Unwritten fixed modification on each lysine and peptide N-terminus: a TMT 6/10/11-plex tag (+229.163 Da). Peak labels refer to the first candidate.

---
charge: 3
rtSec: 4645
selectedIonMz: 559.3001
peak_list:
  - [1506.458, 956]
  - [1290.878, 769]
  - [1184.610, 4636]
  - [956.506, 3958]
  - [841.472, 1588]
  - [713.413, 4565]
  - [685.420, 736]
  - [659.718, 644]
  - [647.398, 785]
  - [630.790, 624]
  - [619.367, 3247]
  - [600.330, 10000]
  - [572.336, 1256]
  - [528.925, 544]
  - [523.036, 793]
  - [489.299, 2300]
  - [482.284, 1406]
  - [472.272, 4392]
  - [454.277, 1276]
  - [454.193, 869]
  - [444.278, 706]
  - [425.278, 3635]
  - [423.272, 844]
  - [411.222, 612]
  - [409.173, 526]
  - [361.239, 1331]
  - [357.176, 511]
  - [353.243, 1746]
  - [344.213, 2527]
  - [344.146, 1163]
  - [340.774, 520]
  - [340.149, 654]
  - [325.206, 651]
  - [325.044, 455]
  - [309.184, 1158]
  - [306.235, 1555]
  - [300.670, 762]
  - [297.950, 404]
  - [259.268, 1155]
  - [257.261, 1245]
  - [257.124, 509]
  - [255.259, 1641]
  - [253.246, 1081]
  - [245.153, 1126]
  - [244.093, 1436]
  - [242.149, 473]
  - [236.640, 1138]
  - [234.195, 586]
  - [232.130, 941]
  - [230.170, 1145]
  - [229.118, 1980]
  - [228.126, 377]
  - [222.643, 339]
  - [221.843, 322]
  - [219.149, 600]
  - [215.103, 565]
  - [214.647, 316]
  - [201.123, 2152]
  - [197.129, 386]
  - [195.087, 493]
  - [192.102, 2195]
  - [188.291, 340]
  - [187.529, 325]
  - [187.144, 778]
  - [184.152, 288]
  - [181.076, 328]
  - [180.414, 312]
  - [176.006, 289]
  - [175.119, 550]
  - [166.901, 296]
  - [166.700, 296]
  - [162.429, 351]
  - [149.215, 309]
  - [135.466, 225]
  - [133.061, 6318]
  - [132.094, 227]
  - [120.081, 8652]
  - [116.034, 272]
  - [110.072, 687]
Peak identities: y1 +N 133.061 | y2 +V 232.130 | b1 +N 344.213 | b2 +Q 472.272 | b3 +Q 600.330 | b4 +L 713.413 | b5 +Q 841.472 | b6 +D 956.506 | b8 +LD 1184.610 | y1-NH3 116.034 | y2-NH3 215.103 | a2 444.278 | a3 572.336 | a4 685.420 | internal DL-CO 201.123 | internal DL 229.118 | internal QL 242.149 | internal QD 244.093 | internal QQ 257.124 | internal DLD 344.146 | internal LQD 357.176 | imm F 120.081 | whole tag 230.170
Rank 1: NQQLQDLDLFVN
Match confidence: possible, 50%
Other contenders: NQQLQDLDIFVN (possible, 50%)
The sequence fits with Ile and with Leu.
Observed mass: 1674.878 Da

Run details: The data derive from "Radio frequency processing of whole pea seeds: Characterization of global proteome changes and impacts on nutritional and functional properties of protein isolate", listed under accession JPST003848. Origin (species): Lathyrus oleraceus subsp. oleraceus. Sample conditions: material: seed protein isolate. Enzyme: trypsin. Recorded on Q Exactive.